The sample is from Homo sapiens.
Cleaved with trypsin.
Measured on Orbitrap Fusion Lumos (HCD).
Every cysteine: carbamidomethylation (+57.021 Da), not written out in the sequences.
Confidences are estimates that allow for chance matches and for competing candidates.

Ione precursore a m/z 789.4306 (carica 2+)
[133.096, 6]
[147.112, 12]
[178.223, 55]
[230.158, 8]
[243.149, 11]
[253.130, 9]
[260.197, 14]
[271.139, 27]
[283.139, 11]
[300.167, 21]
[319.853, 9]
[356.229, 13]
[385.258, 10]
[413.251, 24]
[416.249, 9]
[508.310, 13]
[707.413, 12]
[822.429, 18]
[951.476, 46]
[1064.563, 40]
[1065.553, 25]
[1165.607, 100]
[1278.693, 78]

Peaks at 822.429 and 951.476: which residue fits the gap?
The step is 129.047; glutamate (E) has residue mass 129.043 and matches it.

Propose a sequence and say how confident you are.
GK(+114.04)LTLEDQATFIK
Certainty: 99%

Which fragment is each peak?
147.11 (y1); 260.20 (y2); 283.14 (b2-NH3); 300.17 (b2); 356.23 (internal-K(+114.04)L); 385.26 (a3); 413.25 (b3); 508.31 (y4); 707.41 (y6); 822.43 (y7); 951.48 (y8); 1064.56 (y9); 1165.61 (y10); 1278.69 (y11)

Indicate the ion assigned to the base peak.
Ion: y10. m/z: 1165.607. Corresponds to the last 10 residues (TLEDQATFIK), charge 1+.

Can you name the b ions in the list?
b2 and b3.

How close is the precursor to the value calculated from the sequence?
Calc. m/z 789.4303, error +0.4 ppm.